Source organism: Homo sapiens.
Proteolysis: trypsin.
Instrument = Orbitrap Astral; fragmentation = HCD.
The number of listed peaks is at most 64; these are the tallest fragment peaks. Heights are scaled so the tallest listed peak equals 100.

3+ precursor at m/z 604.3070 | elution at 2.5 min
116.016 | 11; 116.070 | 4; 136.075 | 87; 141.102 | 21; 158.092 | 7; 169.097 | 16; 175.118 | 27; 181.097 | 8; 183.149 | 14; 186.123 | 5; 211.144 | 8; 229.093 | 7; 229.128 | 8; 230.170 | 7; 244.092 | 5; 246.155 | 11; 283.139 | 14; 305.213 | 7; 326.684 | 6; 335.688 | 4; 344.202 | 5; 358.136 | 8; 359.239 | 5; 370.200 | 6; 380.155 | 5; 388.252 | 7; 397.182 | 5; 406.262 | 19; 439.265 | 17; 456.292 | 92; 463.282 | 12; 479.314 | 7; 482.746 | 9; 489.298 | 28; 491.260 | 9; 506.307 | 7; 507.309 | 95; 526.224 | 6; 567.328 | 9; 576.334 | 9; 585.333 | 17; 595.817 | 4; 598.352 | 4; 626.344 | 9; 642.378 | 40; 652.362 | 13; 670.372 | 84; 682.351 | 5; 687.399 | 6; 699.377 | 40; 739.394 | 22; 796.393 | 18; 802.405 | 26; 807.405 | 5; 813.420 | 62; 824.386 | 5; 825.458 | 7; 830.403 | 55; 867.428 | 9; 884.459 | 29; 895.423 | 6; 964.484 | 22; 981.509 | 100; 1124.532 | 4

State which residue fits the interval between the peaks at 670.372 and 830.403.
The two peaks differ by 160.031; this matches cysteine (C) with carbamidomethylation, residue mass 160.031.

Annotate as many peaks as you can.
175.12 is y1, 246.16 is y2, 359.24 is y3, 456.29 is y4, 585.33 is y5, 699.38 is y6, 813.42 is y7, 884.46 is y8, 981.51 is y9, 491.26 is y9²⁺, 406.26 is b1, 507.31 is b2, 670.37 is b3, 830.40 is b4, 158.09 is y1-NH3, 229.13 is y2-NH3, 439.27 is y4-NH3, 567.33 is y5-H2O, 682.35 is y6-NH3, 796.39 is y7-NH3, 867.43 is y8-NH3, 964.48 is y9-NH3, 482.75 is y9-NH3²⁺, 489.30 is b2-H2O, 652.36 is b3-H2O, 479.31 is a2, 642.38 is a3, 802.41 is a4, 141.10 is internal PA-CO, 169.10 is internal PA, 183.15 is internal PI-CO, 211.14 is internal PI, 229.09 is internal NN, 244.09 is internal NE, 283.14 is internal PAN, 358.14 is internal NNE, 397.18 is internal PANN, 526.22 is internal PANNE, 136.08 is imm. Y, 305.21 is cleaved tag

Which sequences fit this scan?
[+304.2071]-TTYC[+57.0215]PANNEPIAR [0.99]

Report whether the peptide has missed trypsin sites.
None.

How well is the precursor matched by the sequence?
The m/z should be 604.3074 in theory, so the error is -0.7 ppm.

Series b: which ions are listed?
b1, b2, b3 and b4.

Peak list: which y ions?
y1, y2, y3, y4, y5, y6, y7, y8 and y9.